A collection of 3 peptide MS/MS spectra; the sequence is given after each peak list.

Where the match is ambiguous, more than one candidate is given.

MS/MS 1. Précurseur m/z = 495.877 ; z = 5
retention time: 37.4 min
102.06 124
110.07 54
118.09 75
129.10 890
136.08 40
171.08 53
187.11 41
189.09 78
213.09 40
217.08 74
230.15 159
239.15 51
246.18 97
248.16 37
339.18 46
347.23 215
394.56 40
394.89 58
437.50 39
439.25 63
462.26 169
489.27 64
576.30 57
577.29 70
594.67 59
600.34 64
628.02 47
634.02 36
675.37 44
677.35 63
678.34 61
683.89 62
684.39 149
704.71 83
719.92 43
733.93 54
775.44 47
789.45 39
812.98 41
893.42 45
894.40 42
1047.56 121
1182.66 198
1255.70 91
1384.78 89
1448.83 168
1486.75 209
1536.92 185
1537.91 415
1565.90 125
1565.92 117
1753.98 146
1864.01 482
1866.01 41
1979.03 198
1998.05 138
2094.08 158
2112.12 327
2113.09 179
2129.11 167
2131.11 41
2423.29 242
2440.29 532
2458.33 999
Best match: QKTTTRRIVDGKVVSETNDTKV
Estimated confidence: 90%
What each peak is:
102.06 124 imm(E)
110.07 54 unassigned
118.09 75 y1
129.10 890 unassigned
136.08 40 unassigned
171.08 53 unassigned
187.11 41 unassigned
189.09 78 unassigned
213.09 40 unassigned
217.08 74 unassigned
230.15 159 unassigned
239.15 51 b2-18
246.18 97 y2
248.16 37 unassigned
339.18 46 y6^2
347.23 215 y3
394.56 40 unassigned
394.89 58 unassigned
437.50 39 unassigned
439.25 63 unassigned
462.26 169 y4
489.27 64 unassigned
576.30 57 y5
577.29 70 unassigned
594.67 59 unassigned
600.34 64 b10^2
628.02 47 unassigned
634.02 36 b17^3
675.37 44 unassigned
677.35 63 y6
678.34 61 unassigned
683.89 62 b12-18^2
684.39 149 b12-17^2
704.71 83 unassigned
719.92 43 unassigned
733.93 54 b13-17^2
775.44 47 unassigned
789.45 39 unassigned
812.98 41 unassigned
893.42 45 y8
894.40 42 unassigned
1047.56 121 unassigned
1182.66 198 b10-17
1255.70 91 unassigned
1384.78 89 b12
1448.83 168 unassigned
1486.75 209 unassigned
1536.92 185 unassigned
1537.91 415 unassigned
1565.90 125 unassigned
1565.92 117 b14-17
1753.98 146 unassigned
1864.01 482 unassigned
1866.01 41 unassigned
1979.03 198 unassigned
1998.05 138 unassigned
2094.08 158 unassigned
2112.12 327 b19-17
2113.09 179 unassigned
2129.11 167 b19
2131.11 41 unassigned
2423.29 242 unassigned
2440.29 532 unassigned
2458.33 999 unassigned

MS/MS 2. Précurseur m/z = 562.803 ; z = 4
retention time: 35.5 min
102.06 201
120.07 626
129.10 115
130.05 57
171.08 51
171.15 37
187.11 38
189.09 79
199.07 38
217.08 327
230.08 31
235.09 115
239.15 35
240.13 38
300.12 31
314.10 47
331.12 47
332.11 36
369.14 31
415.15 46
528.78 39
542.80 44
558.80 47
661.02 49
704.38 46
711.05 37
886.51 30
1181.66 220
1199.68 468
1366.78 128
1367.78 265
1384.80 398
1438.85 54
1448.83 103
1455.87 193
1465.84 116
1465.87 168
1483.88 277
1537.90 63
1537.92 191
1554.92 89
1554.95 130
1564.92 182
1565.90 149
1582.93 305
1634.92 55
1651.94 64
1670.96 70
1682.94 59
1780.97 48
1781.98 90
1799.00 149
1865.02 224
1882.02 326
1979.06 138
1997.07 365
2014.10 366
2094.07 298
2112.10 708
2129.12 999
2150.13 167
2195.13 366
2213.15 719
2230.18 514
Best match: QKTTTRRIVDGKVVSETNDT
Estimated confidence: 90%
What each peak is:
102.06 201 y1-18
120.07 626 y1
129.10 115 unassigned
130.05 57 unassigned
171.08 51 unassigned
171.15 37 unassigned
187.11 38 internal VS
189.09 79 unassigned
199.07 38 unassigned
217.08 327 y2-18
230.08 31 internal ND
235.09 115 y2
239.15 35 b2-18
240.13 38 b2-17
300.12 31 unassigned
314.10 47 unassigned
331.12 47 y3-18
332.11 36 y3-17
369.14 31 unassigned
415.15 46 unassigned
528.78 39 unassigned
542.80 44 unassigned
558.80 47 unassigned
661.02 49 unassigned
704.38 46 unassigned
711.05 37 unassigned
886.51 30 unassigned
1181.66 220 unassigned
1199.68 468 b10
1366.78 128 b12-18
1367.78 265 b12-17
1384.80 398 b12
1438.85 54 unassigned
1448.83 103 unassigned
1455.87 193 a13
1465.84 116 unassigned
1465.87 168 b13-18
1483.88 277 b13
1537.90 63 unassigned
1537.92 191 unassigned
1554.92 89 unassigned
1554.95 130 a14
1564.92 182 b14-18
1565.90 149 b14-17
1582.93 305 b14
1634.92 55 unassigned
1651.94 64 b15-18
1670.96 70 unassigned
1682.94 59 unassigned
1780.97 48 unassigned
1781.98 90 b16-17
1799.00 149 b16
1865.02 224 unassigned
1882.02 326 unassigned
1979.06 138 unassigned
1997.07 365 b18-17
2014.10 366 b18
2094.07 298 unassigned
2112.10 708 b19-17
2129.12 999 b19
2150.13 167 unassigned
2195.13 366 unassigned
2213.15 719 unassigned
2230.18 514 unassigned

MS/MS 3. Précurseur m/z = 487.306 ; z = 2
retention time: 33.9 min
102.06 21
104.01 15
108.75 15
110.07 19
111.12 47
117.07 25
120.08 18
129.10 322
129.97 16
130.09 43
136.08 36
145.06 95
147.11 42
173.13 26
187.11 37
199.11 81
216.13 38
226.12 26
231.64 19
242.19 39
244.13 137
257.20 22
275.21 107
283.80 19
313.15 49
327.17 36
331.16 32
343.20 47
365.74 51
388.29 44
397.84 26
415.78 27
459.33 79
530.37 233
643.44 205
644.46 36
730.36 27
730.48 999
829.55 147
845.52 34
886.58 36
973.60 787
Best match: SGVSLAALKK
Estimated confidence: 99%
What each peak is:
102.06 21 unassigned
104.01 15 unassigned
108.75 15 unassigned
110.07 19 unassigned
111.12 47 unassigned
117.07 25 a2
120.08 18 unassigned
129.10 322 y1-18
129.97 16 unassigned
130.09 43 y1-17
136.08 36 unassigned
145.06 95 b2
147.11 42 y1
173.13 26 unassigned
187.11 37 internal VS
199.11 81 unassigned
216.13 38 a3
226.12 26 b3-18
231.64 19 unassigned
242.19 39 internal LK
244.13 137 b3
257.20 22 y2-18
275.21 107 y2
283.80 19 unassigned
313.15 49 b4-18
327.17 36 unassigned
331.16 32 b4
343.20 47 internal SLAA
365.74 51 y7^2
388.29 44 y3
397.84 26 unassigned
415.78 27 unassigned
459.33 79 y4
530.37 233 y5
643.44 205 y6
644.46 36 unassigned
730.36 27 unassigned
730.48 999 y7
829.55 147 y8
845.52 34 unassigned
886.58 36 y9
973.60 787 precursor

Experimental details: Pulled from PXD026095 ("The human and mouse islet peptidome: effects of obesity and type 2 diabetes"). Species listed for the study: Homo sapiens and Mus musculus. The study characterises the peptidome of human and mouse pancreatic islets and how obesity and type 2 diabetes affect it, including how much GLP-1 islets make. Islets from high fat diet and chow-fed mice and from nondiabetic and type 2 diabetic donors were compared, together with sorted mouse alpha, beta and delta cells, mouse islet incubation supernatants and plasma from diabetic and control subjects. The analysis was done without digesting the sample with a protease. Note that the instrument was Q Exactive.